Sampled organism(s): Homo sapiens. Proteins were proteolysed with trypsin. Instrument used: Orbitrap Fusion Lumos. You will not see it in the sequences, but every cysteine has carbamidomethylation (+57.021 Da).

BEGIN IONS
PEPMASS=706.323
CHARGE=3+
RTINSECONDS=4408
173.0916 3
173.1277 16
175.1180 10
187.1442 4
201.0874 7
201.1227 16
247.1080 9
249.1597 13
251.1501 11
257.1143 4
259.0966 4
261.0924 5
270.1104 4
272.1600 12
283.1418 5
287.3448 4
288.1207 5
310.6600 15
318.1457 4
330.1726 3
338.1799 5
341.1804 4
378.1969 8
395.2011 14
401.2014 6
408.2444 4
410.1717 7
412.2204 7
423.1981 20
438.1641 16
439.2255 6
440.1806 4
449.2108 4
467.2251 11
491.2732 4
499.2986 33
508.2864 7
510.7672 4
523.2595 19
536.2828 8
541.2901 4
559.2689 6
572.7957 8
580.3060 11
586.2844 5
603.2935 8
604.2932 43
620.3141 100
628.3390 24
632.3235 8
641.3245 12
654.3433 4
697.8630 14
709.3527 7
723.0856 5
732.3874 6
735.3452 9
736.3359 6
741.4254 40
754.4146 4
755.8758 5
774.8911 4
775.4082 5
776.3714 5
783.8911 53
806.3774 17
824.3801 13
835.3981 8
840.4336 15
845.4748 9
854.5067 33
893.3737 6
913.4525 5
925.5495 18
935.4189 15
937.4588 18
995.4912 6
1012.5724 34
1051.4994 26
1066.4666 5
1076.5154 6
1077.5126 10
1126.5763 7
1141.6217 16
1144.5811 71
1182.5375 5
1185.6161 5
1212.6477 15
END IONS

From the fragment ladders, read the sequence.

The precursor's neutral mass is 2115.947 Da, given m/z 706.323 and charge 3+.

Stepping through the y ions from the C-terminus, beginning from water plus a proton (19.018):
y1 175.1180: +156.1002 = R
y2 338.1799: +163.0619 = Y
y4 523.2595: +185.0796 = maybe A + N, or G + Q; order not shown
y5 620.3141: +97.0546 = P
y6 735.3452: +115.0311 = D
y7 806.3774: +71.0322 = A
y8 935.4189: +129.0415 = E
y9 1066.4666: +131.0477 = M
Between the last y ion and the whole peptide (MH+): 1050.49 = an unresolved gap

b series (read from the N-terminus; start 1.007, a proton):
b? 467.2251: +466.2178 = an unresolved gap
b? 580.3060: +113.0809 = L/I
b? 709.3527: +129.0467 = E
b? 824.3801: +115.0274 = maybe D
b? 937.4588: +113.0787 = L/I
b? 1051.4994: +114.0406 = N
b? 1182.5375: +131.0381 = M

What the steps support is <gap 466.2178>LE<gap 115.0274>LNMEADP<gap 185.0796>YR; they leave the rest open. I and L are not distinguished.

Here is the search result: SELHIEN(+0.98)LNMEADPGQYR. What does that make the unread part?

Gap 466.2178 -> SELH (466.218)
Gap 115.0274 -> N(+0.98) (115.027)
Gap 185.0796 -> GQ (185.080)
The whole peptide comes to 2115.953 Da, against 2115.947 measured.

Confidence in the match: 0.98
Peak labels:
mz,ion
175.1180,y1
283.1418,PGQ internal
310.6600,y5^2+
338.1799,y2
439.2255,a4
449.2108,b4-H2O
467.2251,b4
523.2595,y4
580.3060,b5
603.2935,y5-NH3
620.3141,y5
709.3527,b6
735.3452,y6
806.3774,y7
824.3801,b7
935.4189,y8
937.4588,b8
1051.4994,b9
1066.4666,y9
1182.5375,b10